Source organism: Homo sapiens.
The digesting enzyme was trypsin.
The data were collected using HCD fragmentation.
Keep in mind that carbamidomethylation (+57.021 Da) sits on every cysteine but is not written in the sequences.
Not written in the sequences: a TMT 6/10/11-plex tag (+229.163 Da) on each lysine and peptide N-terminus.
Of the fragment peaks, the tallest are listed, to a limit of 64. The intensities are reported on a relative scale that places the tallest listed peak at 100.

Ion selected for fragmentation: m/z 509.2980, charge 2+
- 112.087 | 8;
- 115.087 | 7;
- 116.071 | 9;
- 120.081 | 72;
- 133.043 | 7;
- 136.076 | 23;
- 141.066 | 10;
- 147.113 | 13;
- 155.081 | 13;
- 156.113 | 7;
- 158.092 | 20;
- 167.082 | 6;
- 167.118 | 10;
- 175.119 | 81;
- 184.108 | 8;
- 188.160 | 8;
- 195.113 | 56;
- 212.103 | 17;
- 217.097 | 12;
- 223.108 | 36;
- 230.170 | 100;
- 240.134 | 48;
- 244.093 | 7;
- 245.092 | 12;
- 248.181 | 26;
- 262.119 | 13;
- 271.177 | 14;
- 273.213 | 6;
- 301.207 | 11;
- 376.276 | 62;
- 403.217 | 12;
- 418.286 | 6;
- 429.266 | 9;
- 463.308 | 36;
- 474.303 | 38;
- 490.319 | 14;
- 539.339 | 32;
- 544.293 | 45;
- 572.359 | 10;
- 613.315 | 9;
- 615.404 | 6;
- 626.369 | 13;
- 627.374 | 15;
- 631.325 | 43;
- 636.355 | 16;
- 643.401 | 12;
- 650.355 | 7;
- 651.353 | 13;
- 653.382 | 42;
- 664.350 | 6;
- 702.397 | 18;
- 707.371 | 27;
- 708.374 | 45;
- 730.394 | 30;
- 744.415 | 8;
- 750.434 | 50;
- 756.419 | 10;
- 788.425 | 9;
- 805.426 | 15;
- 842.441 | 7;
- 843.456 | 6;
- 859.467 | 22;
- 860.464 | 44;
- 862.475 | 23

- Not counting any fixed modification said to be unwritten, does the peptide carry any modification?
  None.

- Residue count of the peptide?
  7 residues in total.

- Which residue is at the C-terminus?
  It is arginine (R).

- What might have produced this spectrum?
  #1 AQDSVLR (99%)

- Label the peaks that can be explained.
  Imm-R-NH3 = 112.09; y1-NH3 = 158.09; y1 = 175.12; tag ion = 230.17; y2-NH3 = 271.18; a1 = 273.21; b1 = 301.21; b2 = 429.27; y4 = 474.30; b3 = 544.29; b4-H2O = 613.32; b4 = 631.33; a5 = 702.40; b5 = 730.39